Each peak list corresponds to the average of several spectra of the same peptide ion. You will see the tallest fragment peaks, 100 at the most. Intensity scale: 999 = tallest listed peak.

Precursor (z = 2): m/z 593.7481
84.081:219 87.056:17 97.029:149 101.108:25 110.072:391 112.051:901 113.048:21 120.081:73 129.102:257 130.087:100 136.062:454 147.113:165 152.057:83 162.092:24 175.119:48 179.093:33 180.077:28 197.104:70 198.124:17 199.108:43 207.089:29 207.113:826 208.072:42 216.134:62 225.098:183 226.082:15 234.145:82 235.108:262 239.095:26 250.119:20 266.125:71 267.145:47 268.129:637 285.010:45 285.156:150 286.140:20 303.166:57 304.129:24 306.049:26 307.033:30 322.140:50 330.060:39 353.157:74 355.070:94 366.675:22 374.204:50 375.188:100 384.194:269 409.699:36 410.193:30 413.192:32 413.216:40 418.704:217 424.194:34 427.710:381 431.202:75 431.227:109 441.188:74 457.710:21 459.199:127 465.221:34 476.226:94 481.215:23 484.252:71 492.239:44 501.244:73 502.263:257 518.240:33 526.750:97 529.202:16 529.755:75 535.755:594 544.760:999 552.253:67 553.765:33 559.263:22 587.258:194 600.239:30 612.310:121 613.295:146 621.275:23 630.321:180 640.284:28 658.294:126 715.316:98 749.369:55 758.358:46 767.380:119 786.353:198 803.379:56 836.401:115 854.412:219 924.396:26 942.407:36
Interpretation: SFSHQAGAS[Phospho]SK (0.80); alternatively SFSHQAGASS[Phospho]K (0.20)
These differ only in where the modification sits.
Annotated peaks, taking the likeliest candidate: 84.08 [imm K-NH3], 101.11 [imm K], 110.07 [imm H], 120.08 [imm F], 129.10 [y1-H2O], 130.09 [y1-NH3], 147.11 [y1], 197.10 [internal SH-CO], 207.09 [internal SH-H2O], 207.11 [a2], 216.13 [y2-H2O], 225.10 [internal SH], 234.15 [y2], 235.11 [b2], 266.13 [internal HQ], 303.17 [y3-H3PO4], 304.13 [b3-H2O], 322.14 [b3], 353.16 [internal SHQ], 374.20 [y4-H3PO4], 384.19 [y8-H3PO4++], 424.19 [internal SHQA], 427.71 [y9-H3PO4++], 431.20 [a4], 431.23 [y5-H3PO4], 441.19 [b4-H2O], 459.20 [b4], 501.24 [y10-H3PO4++], 502.26 [y6-H3PO4], 529.20 [y5], 544.76 [p-H3PO4++], 559.26 [a5], 587.26 [b5], 600.24 [y6], 630.32 [y7-H3PO4], 640.28 [b6-H2O], 658.29 [b6], 715.32 [b7], 758.36 [a8], 767.38 [y8-H3PO4], 786.35 [b8], 854.41 [y9-H3PO4], 942.41 [b10-H3PO4]

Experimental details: Species: Escherichia coli. Acquired with HCD fragmentation.